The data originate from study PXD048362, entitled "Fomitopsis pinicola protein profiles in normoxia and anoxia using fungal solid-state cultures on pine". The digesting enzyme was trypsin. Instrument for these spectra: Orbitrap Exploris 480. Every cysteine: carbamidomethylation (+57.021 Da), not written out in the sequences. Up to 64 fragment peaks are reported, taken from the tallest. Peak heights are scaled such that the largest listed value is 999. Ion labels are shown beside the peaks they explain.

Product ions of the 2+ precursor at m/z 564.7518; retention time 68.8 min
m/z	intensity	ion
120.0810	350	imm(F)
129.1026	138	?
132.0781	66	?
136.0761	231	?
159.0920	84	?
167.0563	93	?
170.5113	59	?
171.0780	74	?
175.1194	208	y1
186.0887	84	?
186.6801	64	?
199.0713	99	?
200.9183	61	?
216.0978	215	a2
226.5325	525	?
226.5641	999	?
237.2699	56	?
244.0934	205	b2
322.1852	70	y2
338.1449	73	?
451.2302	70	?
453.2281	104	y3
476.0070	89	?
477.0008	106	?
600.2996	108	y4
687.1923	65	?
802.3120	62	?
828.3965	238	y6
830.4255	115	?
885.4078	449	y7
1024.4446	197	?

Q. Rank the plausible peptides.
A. NEGPMFMFR
Confidence in the match: 99%
Competing matches: none